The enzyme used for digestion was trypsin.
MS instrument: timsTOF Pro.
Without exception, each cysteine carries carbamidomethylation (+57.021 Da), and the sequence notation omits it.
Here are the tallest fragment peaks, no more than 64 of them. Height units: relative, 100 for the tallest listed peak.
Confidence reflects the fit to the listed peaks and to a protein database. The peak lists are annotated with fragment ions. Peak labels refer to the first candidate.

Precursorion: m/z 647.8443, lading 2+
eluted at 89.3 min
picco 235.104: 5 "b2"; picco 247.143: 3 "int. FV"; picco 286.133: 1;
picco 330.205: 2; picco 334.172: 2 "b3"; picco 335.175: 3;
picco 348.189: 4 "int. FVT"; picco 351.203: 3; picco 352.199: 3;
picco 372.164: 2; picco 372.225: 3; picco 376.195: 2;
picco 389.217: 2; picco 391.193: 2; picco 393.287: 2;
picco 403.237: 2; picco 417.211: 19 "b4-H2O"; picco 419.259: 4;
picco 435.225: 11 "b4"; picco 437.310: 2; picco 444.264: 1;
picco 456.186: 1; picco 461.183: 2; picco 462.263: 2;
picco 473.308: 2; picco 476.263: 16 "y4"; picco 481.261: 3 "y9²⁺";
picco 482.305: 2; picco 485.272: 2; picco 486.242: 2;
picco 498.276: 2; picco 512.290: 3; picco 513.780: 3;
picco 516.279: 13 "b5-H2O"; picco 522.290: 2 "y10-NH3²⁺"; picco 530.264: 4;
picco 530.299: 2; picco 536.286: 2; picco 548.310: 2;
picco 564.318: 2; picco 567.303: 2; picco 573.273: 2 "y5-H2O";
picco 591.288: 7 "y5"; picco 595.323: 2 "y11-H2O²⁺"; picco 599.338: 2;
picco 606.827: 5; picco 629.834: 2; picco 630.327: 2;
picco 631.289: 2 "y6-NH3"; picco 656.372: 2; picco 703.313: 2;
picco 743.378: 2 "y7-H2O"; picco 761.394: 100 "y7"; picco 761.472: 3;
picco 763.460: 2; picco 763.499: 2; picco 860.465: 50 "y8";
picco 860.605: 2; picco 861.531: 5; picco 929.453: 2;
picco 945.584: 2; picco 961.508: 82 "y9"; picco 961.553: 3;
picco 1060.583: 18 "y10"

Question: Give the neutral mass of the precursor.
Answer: 1293.674 Da = 2 × (m/z − 1.00728).

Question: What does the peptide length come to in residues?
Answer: The peptide has 12 residues.

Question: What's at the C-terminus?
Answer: Arginine [R].

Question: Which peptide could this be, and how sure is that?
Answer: SFVTVLGDLMGR
Confidence: 0.99

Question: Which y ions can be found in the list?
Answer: y4, y5, y7, y8, y9 and y10.

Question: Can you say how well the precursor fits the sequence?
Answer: Computed m/z 647.8448, giving -0.8 ppm error.

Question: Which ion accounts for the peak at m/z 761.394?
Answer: The peak at m/z 761.394 is the ion y7, which here means the last 7 residues (LGDLMGR), charge 1+.

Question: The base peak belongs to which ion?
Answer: Peak m/z 761.394 -> y7: the last 7 residues (LGDLMGR), charge 1+.